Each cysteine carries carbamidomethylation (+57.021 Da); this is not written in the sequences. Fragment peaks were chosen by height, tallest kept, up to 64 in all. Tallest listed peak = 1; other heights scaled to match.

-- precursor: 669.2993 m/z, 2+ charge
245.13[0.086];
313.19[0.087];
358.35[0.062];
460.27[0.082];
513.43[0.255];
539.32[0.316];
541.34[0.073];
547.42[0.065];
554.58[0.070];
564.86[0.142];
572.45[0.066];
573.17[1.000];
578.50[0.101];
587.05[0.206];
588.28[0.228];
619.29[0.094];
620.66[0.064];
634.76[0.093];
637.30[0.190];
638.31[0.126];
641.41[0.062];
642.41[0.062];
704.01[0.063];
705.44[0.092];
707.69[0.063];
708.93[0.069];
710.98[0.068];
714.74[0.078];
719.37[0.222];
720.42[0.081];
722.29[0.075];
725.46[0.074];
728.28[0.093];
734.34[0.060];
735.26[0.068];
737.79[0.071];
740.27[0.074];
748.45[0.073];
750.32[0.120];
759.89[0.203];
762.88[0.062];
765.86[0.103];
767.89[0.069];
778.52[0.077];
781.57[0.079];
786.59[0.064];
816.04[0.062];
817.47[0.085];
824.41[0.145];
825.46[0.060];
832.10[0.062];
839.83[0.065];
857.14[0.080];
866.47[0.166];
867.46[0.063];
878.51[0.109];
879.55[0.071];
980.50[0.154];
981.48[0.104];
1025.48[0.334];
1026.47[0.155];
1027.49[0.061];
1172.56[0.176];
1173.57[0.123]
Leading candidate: DEINFMKM[+15.9949]FF (strong, 95%)
Molecular formula: C62H88N12O17S2; Error: +0.6 ppm; Explained intensity: 37%; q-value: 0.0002; Protein's organism: Homo sapiens; Order not fixed by the main ion series: D1-E2
What each peak is:
mz,ion
313.19,y2 +FF
460.27,y3 +M[+15.9949]
588.28,y4 +K
719.37,y5 +M
866.47,y6 +F
980.50,y7 +N
547.42,y8^2 +I
245.13,b2 +DE
358.35,b3 +I
619.29,b5 +NF
750.32,b6 +M
878.51,b7 +K
1025.48,b8 +M[+15.9949]
513.43,b8^2
1172.56,b9 +F
720.42,y5+i
867.46,y6+i
879.55,b7+i
981.48,y7+i
1026.47,b8+i
1173.57,b9+i

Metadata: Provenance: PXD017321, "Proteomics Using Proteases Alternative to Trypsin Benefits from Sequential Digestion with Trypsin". Sample: Schizosaccharomyces pombe OY26. Conditions of this sample: strain: oy26; material: whole cell lysate; extract: in-gel digest with AspN. The proteins had been digested by Asp-N. Data were collected with CID fragmentation on LTQ Orbitrap Elite. Fragment m/z values are accurate only to about 0.5.